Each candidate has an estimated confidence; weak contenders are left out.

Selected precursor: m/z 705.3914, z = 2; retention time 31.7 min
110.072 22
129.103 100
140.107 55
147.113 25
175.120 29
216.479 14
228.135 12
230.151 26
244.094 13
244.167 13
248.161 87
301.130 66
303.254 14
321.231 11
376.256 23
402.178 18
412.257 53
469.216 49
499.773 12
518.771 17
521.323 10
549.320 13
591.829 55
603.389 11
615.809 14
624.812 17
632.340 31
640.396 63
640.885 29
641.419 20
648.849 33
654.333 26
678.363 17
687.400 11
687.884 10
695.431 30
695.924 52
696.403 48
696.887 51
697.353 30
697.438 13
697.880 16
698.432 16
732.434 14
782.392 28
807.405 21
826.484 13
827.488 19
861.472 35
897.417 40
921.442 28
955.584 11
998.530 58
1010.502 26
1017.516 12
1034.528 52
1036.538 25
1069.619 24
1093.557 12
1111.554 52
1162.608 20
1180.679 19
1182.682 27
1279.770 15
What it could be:
1) LNK[Propionyl]HEENLKTK [90%]
Chemical formula: C61H104N18O20
Calculated monoisotopic mass: 1408.7674 Da
Mass error: +0.6 ppm
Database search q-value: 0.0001
Protein: Large ribosomal subunit protein uL29 (RPL35, P42766)
Organism: Homo sapiens
Order not fixed by the main ion series: none
Explained peaks:
110.072 immonium H
129.103 y1-H2O
147.113 y1
228.135 b2
230.151 y2-H2O
248.161 y2
376.256 y3
412.257 b3
499.773 y8 2+
521.323 a4
549.320 b4
591.829 y9 2+
603.389 y5
632.340 b10 2+
648.849 y10 2+
678.363 b5
696.887 precursor-NH3 2+
732.434 y6
807.405 b6
861.472 y7
921.442 b7
998.530 y8
1017.516 b8-NH3
1034.528 b8
1162.608 b9

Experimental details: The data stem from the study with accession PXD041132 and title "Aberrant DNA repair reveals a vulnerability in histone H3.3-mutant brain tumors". organism=Homo sapiens. Experimental condition: strain: U2OS; material: cells (histone gel bands from total extract). The peptides come from proteins digested with trypsin. The measurements used Q Exactive HF as the mass spectrometer and HCD for fragmentation.